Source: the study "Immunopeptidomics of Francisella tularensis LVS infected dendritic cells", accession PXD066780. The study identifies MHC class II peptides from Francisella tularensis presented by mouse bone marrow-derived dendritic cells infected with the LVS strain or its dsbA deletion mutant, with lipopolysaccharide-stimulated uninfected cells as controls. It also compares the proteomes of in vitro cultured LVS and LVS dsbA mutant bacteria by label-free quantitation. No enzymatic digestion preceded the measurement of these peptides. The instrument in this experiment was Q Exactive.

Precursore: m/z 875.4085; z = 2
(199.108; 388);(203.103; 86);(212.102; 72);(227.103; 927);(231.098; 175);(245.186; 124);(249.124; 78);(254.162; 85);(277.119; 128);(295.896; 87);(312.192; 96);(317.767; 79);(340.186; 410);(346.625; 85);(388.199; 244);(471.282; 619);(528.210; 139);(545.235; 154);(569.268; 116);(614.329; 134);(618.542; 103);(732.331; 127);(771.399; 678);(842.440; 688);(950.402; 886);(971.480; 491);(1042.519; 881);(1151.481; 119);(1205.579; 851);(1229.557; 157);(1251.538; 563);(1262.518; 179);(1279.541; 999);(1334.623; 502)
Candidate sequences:
#1 GPNFEYAEAPSRLSPD - probable
Bonds covered: 7 of 15
Protein: Lipoprotein lipase (Lpl, P11152)
Species: Mus musculus
Peak labels: 231.10 = y2 +PD; 771.40 = y7; 842.44 = y8 +A; 971.48 = y9 +E; 1042.52 = y10 +A; 1205.58 = y11 +Y; 1334.62 = y12 +E; 545.24 = b5; 528.21 = b5-NH3; 212.10 = PN internal; 249.12 = FE-CO internal; 277.12 = FE internal